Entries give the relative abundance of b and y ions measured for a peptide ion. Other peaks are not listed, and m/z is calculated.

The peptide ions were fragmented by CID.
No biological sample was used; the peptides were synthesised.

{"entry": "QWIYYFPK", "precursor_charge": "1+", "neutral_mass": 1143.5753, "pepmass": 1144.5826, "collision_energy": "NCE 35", "mz_values": [391.234, 554.297, 591.293, 717.361, 754.356, 830.445, 901.424, 1016.524], "intensity_values": [12, 20, 17, 30, 17, 29, 100, 12], "ann": ["y3", "y4", "b4", "y5", "b5", "y6", "b6", "y7"]}

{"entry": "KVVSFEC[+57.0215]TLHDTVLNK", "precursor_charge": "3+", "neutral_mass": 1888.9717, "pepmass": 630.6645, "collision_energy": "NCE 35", "mz_values": [228.171, 261.156, 327.239, 374.240, 413.725, 414.271, 473.308, 520.790, 561.340, 574.356, 601.305, 658.819, 665.327, 689.383, 690.382, 709.343, 738.861, 758.877, 782.377, 815.419, 826.442, 831.911, 872.440, 881.446, 939.526, 951.460, 1064.544], "intensity_values": [2, 3, 3, 3, 5, 3, 1, 1, 2, 5, 11, 4, 5, 7, 6, 3, 8, 9, 33, 11, 9, 100, 12, 77, 2, 2, 3], "ann": ["b2", "y2", "b3", "y3", "y7 2+", "b4", "y4", "y9 2+", "b5", "y5", "b10 2+", "b11 2+", "y11 2+", "y6", "b6", "b12 2+", "y12 2+", "b13 2+", "y13 2+", "b14 2+", "y7", "y14 2+", "b15 2+", "y15 2+", "y8", "b8", "b9"]}

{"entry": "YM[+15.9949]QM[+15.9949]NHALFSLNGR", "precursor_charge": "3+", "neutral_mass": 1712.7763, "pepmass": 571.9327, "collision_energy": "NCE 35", "mz_values": [230.137, 311.106, 346.183, 347.188, 419.155, 439.165, 454.673, 459.267, 507.778, 511.215, 546.299, 564.799, 584.749, 586.200, 628.265, 638.317, 684.807, 693.368, 700.243, 702.346, 775.864, 806.452, 837.302, 877.489, 908.339, 1021.423], "intensity_values": [19, 8, 7, 2, 17, 3, 17, 9, 2, 22, 34, 3, 6, 3, 3, 21, 4, 100, 1, 42, 16, 26, 2, 7, 2, 2], "ann": ["y4 2+", "b2", "y3", "y6 2+", "b6 2+", "b3", "b7 2+", "y4", "y9 2+", "b8 2+", "y5", "y10 2+", "b9 2+", "b4", "b10 2+", "y11 2+", "b11 2+", "y6", "b5", "y12 2+", "y13 2+", "y7", "b6", "y8", "b7", "b8"]}

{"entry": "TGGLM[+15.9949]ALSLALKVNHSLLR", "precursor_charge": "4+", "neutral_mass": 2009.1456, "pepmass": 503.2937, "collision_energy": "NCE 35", "mz_values": [159.076, 175.119, 201.147, 216.098, 244.663, 288.203, 313.193, 329.182, 360.561, 370.214, 384.240, 401.287, 419.748, 421.935, 450.945, 476.217, 483.796, 488.319, 508.285, 512.319, 537.296, 540.338, 547.254, 561.331, 575.856, 586.839, 599.026, 612.685, 618.033, 625.378, 632.398, 636.373, 637.040, 660.339, 675.914, 693.395, 732.456, 739.421, 747.371, 761.924, 767.975, 838.489, 841.493, 860.455, 861.982], "intensity_values": [8, 2, 2, 9, 1, 2, 2, 7, 3, 2, 7, 9, 6, 14, 22, 12, 13, 31, 2, 7, 8, 27, 14, 98, 33, 3, 33, 29, 100, 4, 19, 1, 82, 4, 36, 3, 13, 2, 4, 1, 12, 2, 9, 2, 2], "ann": ["b2", "y1", "y3 2+", "b3", "y4 2+", "y2", "y5 2+", "b4", "y9 3+", "y6 2+", "y10 3+", "y3", "y7 2+", "y11 3+", "y12 3+", "b5", "y8 2+", "y4", "b15 3+", "y14 3+", "b16 3+", "y9 2+", "b6", "y15 3+", "y10 2+", "b12 2+", "y16 3+", "b18 3+", "y17 3+", "y5", "y11 2+", "b13 2+", "y18 3+", "b7", "y12 2+", "b14 2+", "y13 2+", "y6", "b8", "b15 2+", "y14 2+", "y7", "y15 2+", "b9", "b17 2+"]}

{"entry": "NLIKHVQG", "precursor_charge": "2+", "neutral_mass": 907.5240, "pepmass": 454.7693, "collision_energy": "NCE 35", "mz_values": [204.098, 228.134, 303.166, 303.690, 341.218, 353.224, 397.748, 417.253, 440.225, 568.320, 606.372, 681.404, 705.441, 794.488], "intensity_values": [15, 43, 9, 3, 46, 8, 18, 62, 15, 61, 23, 100, 39, 1], "ann": ["y2", "b2", "y3", "b5 2+", "b3", "b6 2+", "y7 2+", "b7 2+", "y4", "y5", "b5", "y6", "b6", "y7"]}

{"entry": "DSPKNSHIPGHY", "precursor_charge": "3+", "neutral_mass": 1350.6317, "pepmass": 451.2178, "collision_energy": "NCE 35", "mz_values": [182.081, 203.066, 237.111, 319.140, 362.182, 376.162, 405.698, 428.214, 440.220, 462.720, 473.214, 517.257, 526.767, 542.257, 575.294, 585.786, 586.298, 629.289, 766.348, 879.432], "intensity_values": [6, 4, 2, 11, 1, 4, 1, 2, 17, 2, 100, 4, 3, 1, 29, 13, 32, 1, 16, 2], "ann": ["y1", "b2", "y4 2+", "y2", "y6 2+", "y3", "y7 2+", "b4", "b8 2+", "y8 2+", "y4", "b10 2+", "y9 2+", "b5", "y10 2+", "b11 2+", "y5", "b6", "b7", "b8"]}

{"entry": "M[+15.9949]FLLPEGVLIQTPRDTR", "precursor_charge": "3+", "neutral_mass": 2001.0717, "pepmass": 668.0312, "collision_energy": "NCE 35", "mz_values": [276.167, 295.111, 408.195, 493.773, 521.279, 628.359, 741.407, 797.949, 854.491, 863.963, 928.025], "intensity_values": [5, 8, 23, 3, 13, 2, 100, 46, 33, 7, 3], "ann": ["y2", "b2", "b3", "y8 2+", "b4", "y11 2+", "y13 2+", "y14 2+", "y15 2+", "b15 2+", "y16 2+"]}

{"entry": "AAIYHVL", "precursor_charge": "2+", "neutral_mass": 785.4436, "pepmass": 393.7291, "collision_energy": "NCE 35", "mz_values": [132.102, 143.081, 231.170, 256.166, 322.692, 328.182, 358.211, 368.229, 419.229, 531.293, 556.288, 644.377, 655.356, 715.414], "intensity_values": [3, 24, 2, 16, 60, 5, 4, 5, 2, 60, 2, 100, 8, 5], "ann": ["y1", "b2", "y2", "b3", "y5 2+", "b6 2+", "y6 2+", "y3", "b4", "y4", "b5", "y5", "b6", "y6"]}

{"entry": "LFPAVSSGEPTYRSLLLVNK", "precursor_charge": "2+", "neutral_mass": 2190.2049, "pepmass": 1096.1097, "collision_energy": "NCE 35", "mz_values": [360.224, 429.250, 473.308, 528.318, 586.392, 615.350, 699.476, 702.382, 703.359, 716.912, 745.422, 746.875, 759.404, 786.508, 788.938, 803.417, 832.454, 859.959, 881.989, 888.446, 916.501, 917.507, 942.609, 966.033, 985.499, 1023.057, 1039.568, 1086.547, 1105.673, 1206.720, 1249.610, 1303.773, 1405.711, 1432.816, 1489.837, 1492.743, 1576.869, 1605.827, 1663.901, 1718.911, 1762.970, 1831.995, 1834.007, 1931.064], "intensity_values": [8, 3, 8, 6, 6, 2, 3, 4, 3, 1, 1, 3, 2, 21, 3, 5, 10, 14, 4, 12, 11, 3, 8, 100, 2, 3, 9, 16, 3, 2, 2, 55, 4, 5, 14, 4, 12, 11, 22, 16, 4, 15, 3, 23], "ann": ["y3", "b4", "y4", "b5", "y5", "b6", "y6", "b7", "b13 2+", "y12 2+", "y13 2+", "b14 2+", "b8", "y7", "y14 2+", "b15 2+", "y15 2+", "b16 2+", "y16 2+", "b9", "b17 2+", "y17 2+", "y8", "y18 2+", "b10", "b19 2+", "y19 2+", "b11", "y9", "y10", "b12", "y11", "b13", "y12", "y13", "b14", "y14", "b15", "y15", "b16", "y16", "b17", "y17", "y18"]}

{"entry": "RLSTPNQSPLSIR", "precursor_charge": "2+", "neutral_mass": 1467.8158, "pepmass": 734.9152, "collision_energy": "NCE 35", "mz_values": [270.192, 288.203, 357.224, 375.235, 442.733, 458.272, 488.319, 491.259, 506.283, 547.801, 555.325, 556.807, 585.372, 591.317, 656.865, 669.368, 672.404, 797.426, 800.462, 884.458, 914.505, 981.511, 1011.558, 1094.595, 1112.606, 1181.627, 1199.638, 1294.711, 1312.722], "intensity_values": [8, 8, 12, 12, 8, 24, 4, 4, 8, 4, 12, 8, 36, 4, 8, 24, 28, 36, 16, 100, 8, 8, 88, 56, 24, 36, 48, 56, 56], "ann": ["b2", "y2", "b3", "y3", "b8 2+", "b4", "y4", "b9 2+", "y9 2+", "b10 2+", "b5", "y10 2+", "y5", "b11 2+", "y12 2+", "b6", "y6", "b7", "y7", "b8", "y8", "b9", "y9", "b10", "y10", "b11", "y11", "b12", "y12"]}

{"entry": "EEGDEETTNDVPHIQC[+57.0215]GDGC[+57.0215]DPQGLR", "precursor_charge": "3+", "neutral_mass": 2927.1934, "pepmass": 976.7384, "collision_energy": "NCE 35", "mz_values": [431.141, 570.336, 617.751, 685.363, 689.226, 727.289, 738.322, 790.274, 806.851, 845.393, 847.861, 855.378, 891.321, 902.415, 904.912, 927.876, 956.387, 962.425, 1005.364, 1013.900, 1017.442, 1019.447, 1069.971, 1074.463, 1120.391, 1122.426, 1179.940, 1185.016, 1219.460, 1234.494, 1249.537, 1307.051, 1335.561, 1362.552, 1377.548, 1453.571], "intensity_values": [2, 31, 4, 5, 3, 2, 3, 2, 8, 3, 5, 100, 7, 10, 16, 2, 2, 14, 2, 7, 2, 29, 34, 3, 50, 3, 4, 20, 9, 5, 10, 3, 10, 2, 1, 1], "ann": ["b4", "y5", "y11 2+", "y6", "b6", "b13 2+", "y13 2+", "b7", "y14 2+", "y7", "b15 2+", "y15 2+", "b8", "y8", "y16 2+", "b16 2+", "b17 2+", "y17 2+", "b9", "b18 2+", "y9", "y18 2+", "y19 2+", "y10", "b10", "b20 2+", "b21 2+", "y21 2+", "b11", "y11", "y22 2+", "y23 2+", "y24 2+", "y12", "b25 2+", "b13"]}

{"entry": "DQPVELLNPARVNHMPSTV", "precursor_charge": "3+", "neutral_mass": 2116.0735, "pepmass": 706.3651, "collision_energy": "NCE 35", "mz_values": [244.093, 604.814, 661.835, 666.867, 682.341, 718.377, 774.919, 795.425, 839.441, 857.938, 888.975, 937.501, 1000.505], "intensity_values": [5, 2, 6, 2, 2, 3, 4, 1, 8, 2, 3, 100, 4], "ann": ["b2", "y11 2+", "y12 2+", "b12 2+", "b6", "y13 2+", "y14 2+", "b7", "y15 2+", "b15 2+", "y16 2+", "y17 2+", "b18 2+"]}

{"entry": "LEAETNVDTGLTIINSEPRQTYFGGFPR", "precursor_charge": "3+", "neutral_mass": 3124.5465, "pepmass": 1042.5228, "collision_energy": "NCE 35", "mz_values": [443.214, 544.261, 614.815, 658.304, 663.341, 680.352, 757.373, 771.378, 828.400, 843.415, 872.400, 884.942, 941.484, 944.462, 973.447, 992.008, 1027.524, 1030.469, 1048.550, 1072.521, 1077.061, 1127.584, 1142.077, 1143.553, 1185.098, 1223.608, 1228.622, 1234.632, 1244.600, 1291.654, 1297.143, 1342.177, 1357.685, 1406.699, 1427.698, 1442.217, 1454.718, 1470.769, 1476.225], "intensity_values": [1, 1, 1, 3, 15, 2, 8, 6, 15, 3, 5, 18, 12, 2, 4, 10, 5, 16, 1, 2, 28, 27, 2, 3, 100, 2, 3, 36, 1, 30, 2, 41, 3, 13, 1, 19, 2, 2, 2], "ann": ["b4", "b5", "y10 2+", "b6", "y11 2+", "y6", "b7", "y13 2+", "y14 2+", "y7", "b8", "y15 2+", "y16 2+", "y8", "b9", "y17 2+", "b19 2+", "b10", "y18 2+", "y9", "y19 2+", "y20 2+", "b21 2+", "b11", "y21 2+", "b22 2+", "y10", "y22 2+", "b12", "y23 2+", "b23 2+", "y24 2+", "b13", "y25 2+", "b26 2+", "y26 2+", "y12", "b14", "b27 2+"]}